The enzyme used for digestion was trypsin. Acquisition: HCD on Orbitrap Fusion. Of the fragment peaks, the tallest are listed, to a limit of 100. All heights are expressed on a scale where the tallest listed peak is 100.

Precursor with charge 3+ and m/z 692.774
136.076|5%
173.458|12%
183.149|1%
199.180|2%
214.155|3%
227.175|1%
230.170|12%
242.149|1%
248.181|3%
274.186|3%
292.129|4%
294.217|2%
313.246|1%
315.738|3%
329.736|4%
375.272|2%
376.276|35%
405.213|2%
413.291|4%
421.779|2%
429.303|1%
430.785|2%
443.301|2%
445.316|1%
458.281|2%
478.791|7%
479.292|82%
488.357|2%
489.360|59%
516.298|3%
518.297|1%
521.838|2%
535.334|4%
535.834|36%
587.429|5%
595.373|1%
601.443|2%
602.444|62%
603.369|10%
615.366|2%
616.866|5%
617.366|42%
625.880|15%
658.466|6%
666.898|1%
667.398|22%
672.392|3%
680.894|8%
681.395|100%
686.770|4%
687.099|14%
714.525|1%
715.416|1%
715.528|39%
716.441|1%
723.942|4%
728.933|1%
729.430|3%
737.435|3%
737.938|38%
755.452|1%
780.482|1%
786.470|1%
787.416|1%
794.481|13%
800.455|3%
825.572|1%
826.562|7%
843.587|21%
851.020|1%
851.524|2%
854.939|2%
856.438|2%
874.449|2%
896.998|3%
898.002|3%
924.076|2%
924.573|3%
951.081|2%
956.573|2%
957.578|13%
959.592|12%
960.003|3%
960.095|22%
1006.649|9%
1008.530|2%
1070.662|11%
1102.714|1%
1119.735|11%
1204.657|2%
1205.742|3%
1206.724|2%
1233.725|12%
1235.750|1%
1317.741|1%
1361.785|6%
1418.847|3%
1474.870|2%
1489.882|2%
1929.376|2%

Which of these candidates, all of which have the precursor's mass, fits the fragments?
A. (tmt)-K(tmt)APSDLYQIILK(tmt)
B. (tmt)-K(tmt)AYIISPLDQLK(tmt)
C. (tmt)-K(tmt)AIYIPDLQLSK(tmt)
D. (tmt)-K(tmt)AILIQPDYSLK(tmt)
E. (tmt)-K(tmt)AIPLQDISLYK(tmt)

Candidate A, (tmt)-K(tmt)APSDLYQIILK(tmt).

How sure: very strong, 99%
Explained peaks:
mz,ion
376.28,y1
489.36,y2
602.44,y3
715.53,y4
843.59,y5
1006.65,y6
1119.74,y7
1418.85,y10
1489.88,y11
587.43,b1
294.22,b1(2+)
658.47,b2
329.74,b2(2+)
421.78,b4(2+)
957.58,b5
479.29,b5(2+)
1070.66,b6
535.83,b6(2+)
1233.73,b7
617.37,b7(2+)
1361.79,b8
681.40,b8(2+)
1474.87,b9
737.94,b9(2+)
794.48,b10(2+)
851.02,b11(2+)
826.56,y5-NH3
1102.71,y7-NH3
672.39,b8-H2O(2+)
728.93,b9-H2O(2+)
729.43,b9-NH3(2+)
686.77,prec-H2O(3+)
687.10,prec-NH3(3+)
199.18,internal-II-CO
214.16,internal-QI-CO
227.18,internal-II
242.15,internal-QI
292.13,internal-YQ
405.21,internal-LYQ
518.30,internal-LYQI
136.08,immonium Y
230.17,tag ion
851.52,b11(2+) iso1